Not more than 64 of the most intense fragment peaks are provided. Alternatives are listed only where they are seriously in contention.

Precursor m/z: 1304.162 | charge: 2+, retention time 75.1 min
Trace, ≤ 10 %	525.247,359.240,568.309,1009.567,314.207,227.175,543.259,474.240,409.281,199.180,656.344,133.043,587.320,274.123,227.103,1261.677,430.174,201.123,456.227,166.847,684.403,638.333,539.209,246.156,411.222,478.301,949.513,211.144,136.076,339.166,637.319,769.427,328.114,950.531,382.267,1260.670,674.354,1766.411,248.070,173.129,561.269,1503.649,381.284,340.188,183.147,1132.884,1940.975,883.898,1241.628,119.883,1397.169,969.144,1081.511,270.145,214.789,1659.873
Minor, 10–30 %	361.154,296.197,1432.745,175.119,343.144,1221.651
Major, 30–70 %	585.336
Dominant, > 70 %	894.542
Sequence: LLSIC[+57.0215]SLLC[+57.0215]DPNPDDPLVPEIAR (prob. 99%)
Mods: carbamidomethylation on C5 and carbamidomethylation on C9; Formula: C113H187N29O37S2; Explained intensity: 79%; Cleavages seen: 13 of 22
Peak assignments:
- y1 +R, 175.119
- y2 +A, 246.156
- y3 +I, 359.240
- y5 +PE, 585.336
- y6 +V, 684.403
- y8 +PL, 894.542
- y9 +D, 1009.567
- y11 +PD, 1221.651
- y13 +PN, 1432.745
- b2 +LL, 227.175
- b3 +S, 314.207
- b5 +IC[+57.0215], 587.320
- b6 +S, 674.354
- y5-NH3, 568.309
- b3-H2O, 296.197
- b4-H2O, 409.281
- b6-H2O, 656.344
- b7-H2O, 769.427
- a2, 199.180
- internal-LS-CO, 173.129
- internal-LS, 201.123
- internal-PL, 211.144
- internal-PE, 227.103
- internal-C[+57.0215]S, 248.070
- internal-IC[+57.0215], 274.123
- internal-PDD, 328.114
- internal-PEI, 340.188
- internal-SIC[+57.0215]-H2O, 343.144
- internal-SIC[+57.0215], 361.154
- internal-PEIA, 411.222
- internal-LSIC[+57.0215], 474.240
- internal-PNPDD, 539.209
- internal-PDDPLV, 637.319
- imm C(cam), 133.043

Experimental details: Material from Homo sapiens was analysed. Sample details: clinical group: histologically normal; time: adult; material: CD4+ T cells; extract: basic reversed-phase peptide fractionation; method: basic reversed-phase fractionation, LTQ Orbitrap Velos; fraction: 02. Peptide fragmentation: HCD.